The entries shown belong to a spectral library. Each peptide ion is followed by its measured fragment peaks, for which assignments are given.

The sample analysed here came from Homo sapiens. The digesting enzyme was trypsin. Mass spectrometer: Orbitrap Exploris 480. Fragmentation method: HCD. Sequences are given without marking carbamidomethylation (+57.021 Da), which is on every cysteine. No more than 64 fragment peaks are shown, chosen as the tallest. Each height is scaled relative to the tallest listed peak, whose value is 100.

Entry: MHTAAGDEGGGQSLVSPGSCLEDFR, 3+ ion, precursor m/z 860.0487
110.071 4 imm. H
120.055 4
155.083 4 internal PG
157.098 5 internal SP-CO
175.120 7 y1
185.092 4 internal SP
186.088 8 internal GQ
187.109 5 internal VS
198.088 7
201.125 4 internal SL
242.115 5 internal SPG
269.107 22 b2
300.132 5 internal GGGQ
322.188 54 y2
370.153 6 b3
389.182 5
436.177 4
437.217 4 y3
464.184 4 b10++
488.248 4
492.703 6 b11++
512.231 8 b5
531.740 5 y9-H2O++
540.743 43 y9++
548.218 4 b12-NH3++
556.728 6 b12++
566.254 5 y4
582.234 11
584.256 22 y10++
591.238 40 b13-H2O++
600.240 26 b13++
633.777 4
639.270 4
647.782 7 b14-H2O++
679.338 9 y5
679.838 14
684.281 12 b7
759.298 10
767.429 5
813.323 11 b8
839.373 9 y6
852.339 4 b9-H2O
870.340 8 b9
871.358 5
910.361 4
926.408 10 y7
927.373 13 b10
983.422 25 y8
984.398 20 b11
1063.457 5 y9-NH3
1080.481 100 y9
1112.443 12 b12
1150.491 5 y10-NH3
1167.512 97 y10
1181.475 19 b13-H2O
1195.685 4
1199.480 17 b13
1266.582 38 y11
1294.558 7 b14-H2O
1312.558 12 b14
1380.646 4
1411.633 9 b15
1466.695 6 y13
1480.624 4
Match probability: 0.99